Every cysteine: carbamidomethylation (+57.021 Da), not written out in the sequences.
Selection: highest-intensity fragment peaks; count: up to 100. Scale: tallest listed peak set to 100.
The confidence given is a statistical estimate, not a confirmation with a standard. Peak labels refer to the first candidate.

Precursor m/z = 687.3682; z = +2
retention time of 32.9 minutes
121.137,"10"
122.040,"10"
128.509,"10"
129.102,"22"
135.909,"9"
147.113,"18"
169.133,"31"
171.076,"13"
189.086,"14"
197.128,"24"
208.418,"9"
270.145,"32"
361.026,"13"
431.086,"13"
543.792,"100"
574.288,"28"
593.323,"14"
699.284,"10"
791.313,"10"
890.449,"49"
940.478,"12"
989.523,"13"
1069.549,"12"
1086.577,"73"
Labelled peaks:
y(1) +K: 147.113
y(8): 890.449
y(9) +V: 989.523
y(10) +P: 1086.577
y(10)^2+: 543.792
y(11)^2+ +V: 593.323
b(2) +ST: 189.086
y(1)-H2O: 129.102
y(10)-NH3: 1069.549
b(2)-H2O: 171.076
b(3)-H2O: 270.145
internal VP-CO: 169.133
internal VP: 197.128
Call: STVPVGTNDDIKK (confidence 90%)
Mods: none | Theoretical neutral mass: 1372.7198 Da | Mass error: +1.5 ppm | Matched intensity: 76% | Bond coverage: 5 of 12 | Taxon: Bacillus atrophaeus | Observed mass: 1372.722 Da | Order not fixed by the main ion series: S1-T2, G6-K12

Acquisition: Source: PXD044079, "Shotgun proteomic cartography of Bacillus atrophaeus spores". The analysed material came from Bacillus atrophaeus ATCC 9372. The sample: strain: ATCC 9372; material: spores; extract: SDS-PAGE single band, trypsin digest. The sample was digested using trypsin. The peptides were measured on Q Exactive HF.